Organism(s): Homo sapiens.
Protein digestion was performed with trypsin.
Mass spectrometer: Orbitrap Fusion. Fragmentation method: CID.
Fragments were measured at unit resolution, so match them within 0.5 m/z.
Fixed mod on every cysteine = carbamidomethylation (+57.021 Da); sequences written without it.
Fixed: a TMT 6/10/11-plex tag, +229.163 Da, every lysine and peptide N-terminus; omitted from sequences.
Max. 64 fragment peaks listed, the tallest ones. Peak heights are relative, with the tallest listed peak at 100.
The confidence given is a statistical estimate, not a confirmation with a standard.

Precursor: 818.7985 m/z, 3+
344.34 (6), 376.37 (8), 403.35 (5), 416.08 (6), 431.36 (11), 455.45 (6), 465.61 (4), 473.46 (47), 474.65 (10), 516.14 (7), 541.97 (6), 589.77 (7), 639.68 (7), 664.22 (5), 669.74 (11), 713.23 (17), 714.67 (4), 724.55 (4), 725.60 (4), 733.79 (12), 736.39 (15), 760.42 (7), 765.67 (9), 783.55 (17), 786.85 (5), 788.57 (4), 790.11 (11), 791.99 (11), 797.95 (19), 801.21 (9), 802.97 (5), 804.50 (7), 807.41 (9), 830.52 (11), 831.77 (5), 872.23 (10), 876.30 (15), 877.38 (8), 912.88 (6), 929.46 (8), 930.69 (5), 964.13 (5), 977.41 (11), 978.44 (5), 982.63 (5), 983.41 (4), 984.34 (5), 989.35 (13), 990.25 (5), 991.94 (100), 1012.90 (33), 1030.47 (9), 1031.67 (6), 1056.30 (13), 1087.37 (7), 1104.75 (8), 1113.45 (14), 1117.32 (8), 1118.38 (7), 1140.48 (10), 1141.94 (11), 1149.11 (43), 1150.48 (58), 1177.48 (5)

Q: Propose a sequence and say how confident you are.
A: NSPGQYIQCFTVKPK (secure, 99%)

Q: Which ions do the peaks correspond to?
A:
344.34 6 n/a
376.37 8 y1
403.35 5 n/a
416.08 6 n/a
431.36 11 b2
455.45 6 n/a
465.61 4 n/a
473.46 47 y2
474.65 10 y2 isotope
516.14 7 n/a
541.97 6 n/a
589.77 7 n/a
639.68 7 n/a
664.22 5 n/a
669.74 11 n/a
713.23 17 b5
714.67 4 n/a
724.55 4 n/a
725.60 4 n/a
733.79 12 y8(2+)
736.39 15 n/a
760.42 7 n/a
765.67 9 n/a
783.55 17 n/a
786.85 5 n/a
788.57 4 n/a
790.11 11 y9(2+)
791.99 11 n/a
797.95 19 n/a
801.21 9 n/a
802.97 5 n/a
804.50 7 n/a
807.41 9 n/a
830.52 11 y3
831.77 5 n/a
872.23 10 n/a
876.30 15 b6
877.38 8 b6 isotope
912.88 6 n/a
929.46 8 y4
930.69 5 n/a
964.13 5 y12(2+)
977.41 11 n/a
978.44 5 n/a
982.63 5 n/a
983.41 4 n/a
984.34 5 n/a
989.35 13 b7
990.25 5 b7 isotope
991.94 100 b13(2+)
1012.90 33 y13(2+)
1030.47 9 y5
1031.67 6 n/a
1056.30 13 y14(2+)
1087.37 7 n/a
1104.75 8 n/a
1113.45 14 n/a
1117.32 8 n/a
1118.38 7 n/a
1140.48 10 n/a
1141.94 11 n/a
1149.11 43 n/a
1150.48 58 n/a
1177.48 5 n/a

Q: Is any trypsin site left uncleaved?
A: No missed cleavages.

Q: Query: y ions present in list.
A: y1, y2, y3, y4, y5, y8, y9, y12, y13 and y14.

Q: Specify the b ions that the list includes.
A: b2, b5, b6, b7 and b13.

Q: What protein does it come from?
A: Dedicator of cytokinesis protein 1 (DOCK1, Q14185), residues 1396 to 1410.